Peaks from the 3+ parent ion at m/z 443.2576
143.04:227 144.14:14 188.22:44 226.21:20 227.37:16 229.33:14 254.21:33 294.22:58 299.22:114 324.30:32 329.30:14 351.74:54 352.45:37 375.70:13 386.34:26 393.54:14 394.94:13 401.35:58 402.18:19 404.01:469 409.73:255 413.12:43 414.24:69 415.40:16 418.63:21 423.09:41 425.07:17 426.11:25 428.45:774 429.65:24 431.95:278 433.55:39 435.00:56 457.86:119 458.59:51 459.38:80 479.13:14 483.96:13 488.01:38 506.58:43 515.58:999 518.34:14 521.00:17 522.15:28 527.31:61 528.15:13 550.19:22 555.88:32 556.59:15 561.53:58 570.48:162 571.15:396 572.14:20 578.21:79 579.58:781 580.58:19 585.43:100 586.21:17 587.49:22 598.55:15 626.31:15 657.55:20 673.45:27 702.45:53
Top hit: (+57.02)-LQDLVDKLQAK, good
Mods: carbamidomethylation on the N-terminus
Calculated mass: 1326.7507 Da
Mass error: +0.2 ppm
Share of listed intensity explained: 47%
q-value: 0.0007
Residues whose order the peaks leave open: L8-Q9, A10-K11
What each peak is:
* 459.38 = y4
* 587.49 = y5
* 294.22 = y5(2+)
* 702.45 = y6
* 351.74 = y6(2+)
* 401.35 = y7(2+)
* 457.86 = y8(2+)
* 515.58 = y9(2+)
* 579.58 = y10(2+)
* 299.22 = b2
* 414.24 = b3
* 527.31 = b4
* 555.88 = b9(2+)
* 143.04 = a1
* 386.34 = a3
* 570.48 = y10-H2O(2+) or y5-NH3
* 415.40 = b3+i
* 528.15 = b4+i

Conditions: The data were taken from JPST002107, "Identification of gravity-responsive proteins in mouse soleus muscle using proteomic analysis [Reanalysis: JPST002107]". Sample organism: Mus musculus. Proteins were subjected to digestion with trypsin. Instrument: LTQ Orbitrap Elite (fragmentation by CID). Fragments were measured at unit resolution, so match them within 0.5 m/z.